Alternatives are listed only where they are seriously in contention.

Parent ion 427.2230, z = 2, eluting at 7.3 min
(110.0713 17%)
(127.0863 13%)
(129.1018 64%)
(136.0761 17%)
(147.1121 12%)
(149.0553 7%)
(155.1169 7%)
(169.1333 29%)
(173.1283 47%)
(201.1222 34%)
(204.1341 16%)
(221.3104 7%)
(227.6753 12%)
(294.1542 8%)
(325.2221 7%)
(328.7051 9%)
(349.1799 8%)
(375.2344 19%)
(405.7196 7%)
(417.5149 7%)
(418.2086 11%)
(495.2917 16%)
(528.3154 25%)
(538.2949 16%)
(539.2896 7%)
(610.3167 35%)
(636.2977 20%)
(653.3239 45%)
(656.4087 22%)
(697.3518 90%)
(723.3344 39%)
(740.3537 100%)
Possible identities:
* LSDYK[+43.0058]GK	very likely, 90%
Modifications: carbamylation on K5
Theoretical neutral mass: 852.4341 Da
Neutral mass: 852.431 Da
Fragment matches: 740.3537 -> y6, 129.1018 -> y1-H2O, 173.1283 -> a2, 653.3239 -> y5, 723.3344 -> y6-NH3, 201.1222 -> b2, 636.2977 -> y5-NH3, 375.2344 -> y3, 136.0761 -> imm(Y), 538.2949 -> y4, 204.1341 -> y2, 147.1121 -> y1

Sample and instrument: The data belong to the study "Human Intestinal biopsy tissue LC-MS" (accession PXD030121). Origin (species): Homo sapiens. Sample details: material: colon biopsy tissue; clinical group: severe ulcerative colitis; treatment: none (no infliximab history). The sample was digested using trypsin. The mass spectrometer used was Orbitrap Exploris 480, with HCD as the fragmentation method.